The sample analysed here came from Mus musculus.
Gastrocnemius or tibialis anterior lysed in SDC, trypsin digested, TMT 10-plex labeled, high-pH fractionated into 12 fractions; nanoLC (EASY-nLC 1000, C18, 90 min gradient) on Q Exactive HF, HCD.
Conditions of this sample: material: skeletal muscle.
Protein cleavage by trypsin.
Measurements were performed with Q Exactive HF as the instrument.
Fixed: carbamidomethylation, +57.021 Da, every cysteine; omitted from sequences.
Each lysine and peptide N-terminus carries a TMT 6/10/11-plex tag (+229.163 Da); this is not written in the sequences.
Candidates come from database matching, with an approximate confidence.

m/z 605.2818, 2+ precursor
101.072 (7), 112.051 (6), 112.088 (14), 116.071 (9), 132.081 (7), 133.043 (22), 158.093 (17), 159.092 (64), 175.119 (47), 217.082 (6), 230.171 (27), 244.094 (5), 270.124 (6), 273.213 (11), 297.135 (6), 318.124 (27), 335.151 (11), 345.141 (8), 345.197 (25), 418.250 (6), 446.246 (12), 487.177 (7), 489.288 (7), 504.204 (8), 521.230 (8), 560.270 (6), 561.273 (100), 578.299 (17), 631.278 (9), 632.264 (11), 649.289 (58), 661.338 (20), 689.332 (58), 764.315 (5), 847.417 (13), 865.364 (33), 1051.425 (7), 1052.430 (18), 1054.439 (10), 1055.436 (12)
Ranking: {"DTDQWCR": "99%"}
Modifications: only the fixed ones | Molecular formula: C47[13C]4H77N14[15N]O17S | Monoisotopic mass: 1208.5447 Da | Share of listed intensity explained: 81% | Cleavages seen: 6 of 6 | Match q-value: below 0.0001 | From protein: Titin (Ttn, A2ASS6) | Protein's organism: Mus musculus
What each peak is:
101.072	Q immonium
112.088	R-NH3 immonium
133.043	C(cam) immonium
158.093	y1-NH3+
159.092	W immonium
175.119	y1+
217.082	int(TD)
230.171	intact tag
244.094	int(DQ)
318.124	y2-NH3+
335.151	y2+
345.141	int(TDQ)
345.197	b1+
418.250	a2+
446.246	b2+
504.204	y3-NH3+
521.230	y3+
561.273	b3+
631.278	y4-H2O+
632.264	y4-NH3+
649.289	y4+
661.338	a4+
689.332	b4+
764.315	y5+
865.364	y6+